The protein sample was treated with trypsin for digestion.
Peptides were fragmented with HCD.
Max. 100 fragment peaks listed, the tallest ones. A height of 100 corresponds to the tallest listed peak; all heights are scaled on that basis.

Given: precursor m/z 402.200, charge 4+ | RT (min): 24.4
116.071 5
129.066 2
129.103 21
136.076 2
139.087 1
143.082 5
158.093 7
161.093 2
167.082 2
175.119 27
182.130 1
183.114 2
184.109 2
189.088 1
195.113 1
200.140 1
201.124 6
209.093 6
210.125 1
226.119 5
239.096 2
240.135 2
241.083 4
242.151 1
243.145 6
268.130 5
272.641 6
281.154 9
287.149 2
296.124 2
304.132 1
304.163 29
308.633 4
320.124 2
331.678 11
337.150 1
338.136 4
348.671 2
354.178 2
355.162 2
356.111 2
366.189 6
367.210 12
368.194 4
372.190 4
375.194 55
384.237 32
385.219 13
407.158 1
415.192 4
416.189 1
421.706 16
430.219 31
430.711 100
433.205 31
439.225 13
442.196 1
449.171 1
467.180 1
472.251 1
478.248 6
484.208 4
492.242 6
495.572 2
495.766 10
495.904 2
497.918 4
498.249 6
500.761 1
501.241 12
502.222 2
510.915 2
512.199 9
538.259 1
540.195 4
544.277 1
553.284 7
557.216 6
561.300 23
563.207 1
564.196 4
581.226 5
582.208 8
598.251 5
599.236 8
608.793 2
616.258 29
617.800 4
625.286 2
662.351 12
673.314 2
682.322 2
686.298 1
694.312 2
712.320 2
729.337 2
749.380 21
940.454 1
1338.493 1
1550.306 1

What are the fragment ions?
y1-NH3 (158.093) | internal ST-CO (161.093) | y1 (175.119) | internal ST (189.088) | b2-NH3 (226.119) | internal LQ (242.151) | b2 (243.145) | y4-NH3²⁺ (272.641) | y4²⁺ (281.154) | y2 (304.163) | b5²⁺ (308.633) | y5²⁺ (331.678) | b3-H2O (354.178) | b3-NH3 (355.162) | y6-H2O²⁺ (366.189) | b3 (372.190) | y6²⁺ (375.194) | y3-H2O (415.192) | y7-H2O²⁺ (430.219) | y7-NH3²⁺ (430.711) | y3 (433.205) | y7²⁺ (439.225) | b4-NH3 (484.208) | y8²⁺ (495.766) | y12³⁺ (497.918) | y12³⁺ 13C (498.249) | y4-NH3 (544.277) | y9²⁺ (553.284) | y4 (561.300) | b5-H2O (598.251) | b5-NH3 (599.236) | y10-H2O²⁺ (608.793) | b5 (616.258) | y10²⁺ (617.800) | y5 (662.351) | y11-H2O²⁺ (673.314) | y11²⁺ (682.322) | b6-NH3 (712.320) | b6 (729.337) | y6 (749.380)

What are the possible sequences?
* NKEEDLQSTKEER (confident)

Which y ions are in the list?
y1, y2, y3, y4, y5, y6, y7, y8, y9, y10, y11 and y12.

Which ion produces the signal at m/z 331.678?
m/z 331.678 is due to y5²⁺, that is, the last 5 residues (TKEER), charge 2+.

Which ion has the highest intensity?
Peak at m/z 430.711, assigned y7-NH3²⁺: the last 7 residues (QSTKEER), charge 2+ after loss of ammonia.

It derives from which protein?
Endoplasmic reticulum lectin 1 (ERLEC1, Q96DZ1), residues 291 to 303.